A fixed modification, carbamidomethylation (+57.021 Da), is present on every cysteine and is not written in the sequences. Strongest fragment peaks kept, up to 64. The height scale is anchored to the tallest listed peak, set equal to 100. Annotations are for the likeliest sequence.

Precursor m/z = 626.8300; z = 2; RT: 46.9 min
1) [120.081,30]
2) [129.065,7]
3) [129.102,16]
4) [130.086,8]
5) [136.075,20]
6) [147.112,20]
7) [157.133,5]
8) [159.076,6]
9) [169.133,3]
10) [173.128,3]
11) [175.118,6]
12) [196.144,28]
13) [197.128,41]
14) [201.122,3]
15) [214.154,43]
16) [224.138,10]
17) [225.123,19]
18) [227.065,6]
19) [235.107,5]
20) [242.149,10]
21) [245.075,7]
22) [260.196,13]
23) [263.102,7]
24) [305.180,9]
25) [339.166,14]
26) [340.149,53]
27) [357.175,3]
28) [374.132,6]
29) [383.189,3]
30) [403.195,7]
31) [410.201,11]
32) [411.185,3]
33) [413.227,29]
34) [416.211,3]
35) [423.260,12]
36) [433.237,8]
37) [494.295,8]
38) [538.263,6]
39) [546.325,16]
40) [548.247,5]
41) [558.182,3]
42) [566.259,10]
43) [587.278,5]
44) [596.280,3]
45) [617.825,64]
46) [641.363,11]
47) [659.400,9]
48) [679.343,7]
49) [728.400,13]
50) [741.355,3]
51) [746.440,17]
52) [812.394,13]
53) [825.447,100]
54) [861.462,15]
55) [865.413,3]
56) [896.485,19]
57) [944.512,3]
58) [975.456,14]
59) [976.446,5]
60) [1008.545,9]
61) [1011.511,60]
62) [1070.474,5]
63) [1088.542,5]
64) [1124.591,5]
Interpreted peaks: 120.081 imm. F | 129.102 y1-H2O | 130.086 y1-NH3 | 136.075 imm. Y | 147.112 y1 | 214.154 a2 | 224.138 b2-H2O | 225.123 b2-NH3 | 235.107 internal SF | 242.149 b2 | 260.196 y2 | 339.166 b3-H2O | 340.149 b3-NH3 | 357.175 b3 | 403.195 internal APSF | 410.201 b4-H2O | 411.185 b4-NH3 | 413.227 y7^2 | 423.260 y3 | 494.295 y4 | 566.259 internal PSFAY | 617.825 precursor-H2O^2 | 641.363 y5 | 679.343 internal PSFAYL | 728.400 y6 | 741.355 b7-H2O | 812.394 b8-H2O | 825.447 y7 | 896.485 y8 | 975.456 b9-H2O | 976.446 b9-NH3 | 1011.511 y9 | 1088.542 b10-H2O | 1124.591 y10
Call: QIDAPSFAYLK - secure
PTMs: none
Mass error: -3.6 ppm
Precursor neutral mass: 1251.645 Da

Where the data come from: Organism of origin: Homo sapiens. Fragmentation: HCD.